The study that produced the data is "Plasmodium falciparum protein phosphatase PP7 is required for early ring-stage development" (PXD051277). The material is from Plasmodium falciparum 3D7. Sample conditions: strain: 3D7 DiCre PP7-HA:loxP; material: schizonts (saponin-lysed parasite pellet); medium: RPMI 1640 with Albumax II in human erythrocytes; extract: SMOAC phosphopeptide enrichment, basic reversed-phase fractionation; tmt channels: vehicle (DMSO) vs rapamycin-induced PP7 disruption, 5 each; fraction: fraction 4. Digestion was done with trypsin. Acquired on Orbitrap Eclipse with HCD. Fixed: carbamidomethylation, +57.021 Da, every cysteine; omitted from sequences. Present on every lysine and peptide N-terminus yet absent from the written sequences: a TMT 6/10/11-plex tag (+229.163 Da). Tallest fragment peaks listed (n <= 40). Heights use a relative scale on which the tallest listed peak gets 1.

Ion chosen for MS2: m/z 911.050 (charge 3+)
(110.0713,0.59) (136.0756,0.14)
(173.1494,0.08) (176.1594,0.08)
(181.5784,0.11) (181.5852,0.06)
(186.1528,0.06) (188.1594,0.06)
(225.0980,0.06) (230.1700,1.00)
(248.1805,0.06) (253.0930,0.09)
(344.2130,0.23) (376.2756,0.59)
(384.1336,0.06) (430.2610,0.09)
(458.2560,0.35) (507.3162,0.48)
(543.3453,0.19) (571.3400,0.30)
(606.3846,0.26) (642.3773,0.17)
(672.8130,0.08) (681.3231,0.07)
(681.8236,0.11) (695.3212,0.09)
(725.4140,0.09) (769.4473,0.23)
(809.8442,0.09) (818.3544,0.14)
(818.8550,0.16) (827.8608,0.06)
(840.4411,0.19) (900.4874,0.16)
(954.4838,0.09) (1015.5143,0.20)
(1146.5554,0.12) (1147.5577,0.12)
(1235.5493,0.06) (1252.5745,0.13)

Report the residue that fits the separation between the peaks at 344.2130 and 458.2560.
The step is 114.0430; asparagine (N) has residue mass 114.0429 and matches it.

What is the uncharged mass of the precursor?
Using (m/z − 1.00728) × 3, the mass is 2730.128 Da.

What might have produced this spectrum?
NNIAT[+79.9663]DNS[+79.9663]NDHMDMYVMK
Match probability: 99%

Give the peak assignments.
m/z 110.0713: imm H
m/z 136.0756: imm Y
m/z 225.0980: internal-DH-CO
m/z 230.1700: whole tag
m/z 253.0930: internal-DH
m/z 344.2130: b1
m/z 376.2756: y1
m/z 384.1336: internal-DHM
m/z 430.2610: a2
m/z 458.2560: b2
m/z 507.3162: y2
m/z 543.3453: a3
m/z 571.3400: b3
m/z 606.3846: y3
m/z 642.3773: b4
m/z 725.4140: b5-H3PO4
m/z 769.4473: y4
m/z 840.4411: b6-H3PO4
m/z 900.4874: y5
m/z 954.4838: b7-H3PO4
m/z 1015.5143: y6
m/z 1146.5554: y7
m/z 1147.5577: y7 13C

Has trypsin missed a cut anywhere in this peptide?
Count: 0.

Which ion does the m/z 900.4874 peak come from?
What appears at m/z 900.4874 is y5, namely the last 5 residues (MYVMK), charge 1+.